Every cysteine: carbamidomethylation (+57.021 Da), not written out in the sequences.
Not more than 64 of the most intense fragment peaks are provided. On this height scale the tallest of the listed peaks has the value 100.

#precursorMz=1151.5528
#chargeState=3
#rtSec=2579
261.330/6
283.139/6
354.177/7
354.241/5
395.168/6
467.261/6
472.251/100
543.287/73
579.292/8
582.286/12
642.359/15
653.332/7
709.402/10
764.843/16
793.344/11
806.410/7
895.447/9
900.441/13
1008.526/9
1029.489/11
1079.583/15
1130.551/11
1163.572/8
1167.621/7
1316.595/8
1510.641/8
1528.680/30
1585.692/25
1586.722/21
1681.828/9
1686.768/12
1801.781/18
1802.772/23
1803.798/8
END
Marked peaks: y4 472.251 | y5 +A 543.287 | y6 +V 642.359 | y8 +EE 900.441 | y9 +E 1029.489 | y10 +T 1130.551 | y12 +DA 1316.595 | y14 +PD 1528.680 | y14²⁺ 764.843 | y15 +G 1585.692 | y15²⁺ 793.344 | y16 +T 1686.768 | y17 +D 1801.781 | b7 709.402 | b9 +DA 895.447 | b10 +L 1008.526 | b11 +A 1079.583 | y14-H2O 1510.641 | b8-H2O 806.410 | internal PNA 283.139 | internal PNAA 354.177 | internal PNAAL 467.261 | internal PNAALD 582.286 | y17 isotope 1802.772
Interpretation: ELPNAALDALASSLATLDTGPDDATEEEVAPEAR
Posterior probability: 90%
Close rivals: n/a
Modifications: none; Chemical formula: C145H234N38O59; Calculated monoisotopic mass: 3451.6478 Da; Precursor mass error: -3.3 ppm; Backbone bonds with an ion: 15 of 33; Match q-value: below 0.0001; Protein: Vegetative protein (MXAN_3496, Q1D6N3); Residues the ladder does not order: E1-L7, D8-A9, S12-L17, P21-D22, D23-A24, P31-R34

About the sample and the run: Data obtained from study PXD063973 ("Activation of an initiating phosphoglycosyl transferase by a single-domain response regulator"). Sampled organism(s): Myxococcus xanthus DK 1622. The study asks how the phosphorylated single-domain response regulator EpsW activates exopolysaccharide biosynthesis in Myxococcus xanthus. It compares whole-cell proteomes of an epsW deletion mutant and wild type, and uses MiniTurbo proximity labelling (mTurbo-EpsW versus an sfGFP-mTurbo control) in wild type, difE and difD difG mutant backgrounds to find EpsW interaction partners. Experimental condition: strain: DK1622 background; material: cells. The proteins were cleaved with trypsin. These are HCD spectra acquired on Orbitrap Exploris 480.